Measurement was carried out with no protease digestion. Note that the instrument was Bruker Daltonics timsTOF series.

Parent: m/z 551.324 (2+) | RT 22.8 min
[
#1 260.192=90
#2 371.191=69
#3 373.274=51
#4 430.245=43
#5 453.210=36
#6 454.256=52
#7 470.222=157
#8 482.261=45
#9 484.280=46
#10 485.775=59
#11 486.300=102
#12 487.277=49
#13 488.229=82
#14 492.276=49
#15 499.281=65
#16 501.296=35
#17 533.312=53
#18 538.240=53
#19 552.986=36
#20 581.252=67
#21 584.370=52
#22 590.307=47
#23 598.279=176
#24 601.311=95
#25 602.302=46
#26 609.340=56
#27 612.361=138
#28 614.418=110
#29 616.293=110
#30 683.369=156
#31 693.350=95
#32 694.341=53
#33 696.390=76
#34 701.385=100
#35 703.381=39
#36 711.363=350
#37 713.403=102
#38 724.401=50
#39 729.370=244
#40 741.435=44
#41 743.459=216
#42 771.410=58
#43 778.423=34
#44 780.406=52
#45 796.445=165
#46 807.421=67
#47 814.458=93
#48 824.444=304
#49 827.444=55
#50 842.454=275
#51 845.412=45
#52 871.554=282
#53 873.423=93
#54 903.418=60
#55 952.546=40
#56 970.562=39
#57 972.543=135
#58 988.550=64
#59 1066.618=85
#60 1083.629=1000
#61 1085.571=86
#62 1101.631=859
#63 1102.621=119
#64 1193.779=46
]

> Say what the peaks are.
1101.631: p; 711.363: b6-H2O; 824.444: b7-H2O; 871.554: y7; 842.454: b7; 729.370: b6; 743.459: y6; 598.279: b5-H2O; 470.222: b4-H2O; 1102.621: p+i; 616.293: b5; 614.418: y5; 701.385: a6; 814.458: a7; 260.192: y2; 488.229: b4; 371.191: int(EQI); 499.281: int(KEQI); 485.775: b8^2; 373.274: y3; 952.546: b8-H2O; 970.562: b8

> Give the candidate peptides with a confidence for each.
ETKEQILKL (99%)

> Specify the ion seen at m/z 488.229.
The m/z 488.229 peak is b4, meaning the first 4 residues (ETKE), charge 1+.